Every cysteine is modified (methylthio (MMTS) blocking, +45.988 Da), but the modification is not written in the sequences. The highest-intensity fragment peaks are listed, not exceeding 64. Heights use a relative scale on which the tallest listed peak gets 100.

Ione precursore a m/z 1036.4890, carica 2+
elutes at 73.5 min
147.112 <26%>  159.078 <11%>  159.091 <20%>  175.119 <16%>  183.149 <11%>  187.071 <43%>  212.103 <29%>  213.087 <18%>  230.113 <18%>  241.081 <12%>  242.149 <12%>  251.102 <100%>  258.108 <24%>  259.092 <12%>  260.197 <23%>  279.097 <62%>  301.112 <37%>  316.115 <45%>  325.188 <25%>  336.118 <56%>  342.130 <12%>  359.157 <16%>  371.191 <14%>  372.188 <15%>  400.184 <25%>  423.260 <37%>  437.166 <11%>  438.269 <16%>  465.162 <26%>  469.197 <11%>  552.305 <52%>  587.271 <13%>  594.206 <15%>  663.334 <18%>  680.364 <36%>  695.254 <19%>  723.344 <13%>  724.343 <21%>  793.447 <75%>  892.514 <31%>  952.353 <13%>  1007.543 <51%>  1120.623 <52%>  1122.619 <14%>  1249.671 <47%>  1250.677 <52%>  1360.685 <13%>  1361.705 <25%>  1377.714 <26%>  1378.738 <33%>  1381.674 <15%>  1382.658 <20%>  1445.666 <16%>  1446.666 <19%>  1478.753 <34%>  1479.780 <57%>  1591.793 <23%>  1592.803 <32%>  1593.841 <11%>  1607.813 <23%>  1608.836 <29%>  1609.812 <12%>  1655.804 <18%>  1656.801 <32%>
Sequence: DYGEETQELDVLQEYIK (99%)
Modifications: none | Chemical formula: C91H138N20O35 | Monoisotopic mass: 2070.9633 Da | Mass error: +0.0 ppm | Backbone bonds with an ion: 15 of 16 | From protein: 40S ribosomal protein S12 (LOC103511878, Q0PXZ6) | Residues: 118-134 | Species: Diaphorina citri | Order not fixed by the main ion series: D1-Y2
Peak annotations: 147.112 y1; 260.197 y2; 423.260 y3; 552.305 y4; 680.364 y5; 793.447 y6; 892.514 y7; 1007.543 y8; 1120.623 y9; 1249.671 y10; 1377.714 y11; 1607.813 y13; 279.097 b2; 336.118 b3; 465.162 b4; 594.206 b5; 695.254 b6; 952.353 b8; 663.334 y5-17; 1360.685 y11-17; 251.102 a2; 437.166 a4; 159.078 int. GE-28; 187.071 int. GE; 212.103 int. TQ-18; 230.113 int. TQ; 241.081 int. EE-18; 242.149 int. LQ; 258.108 int. QE; 259.092 int. EE; 316.115 int. GEE; 359.157 int. ETQ; 371.191 int. QEL; 1250.677 y10 13C

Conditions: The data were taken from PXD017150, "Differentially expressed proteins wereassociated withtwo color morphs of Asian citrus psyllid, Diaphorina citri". The sample is from Diaphorina citri. For digestion, trypsin was used. Instrument of acquisition: Q Exactive.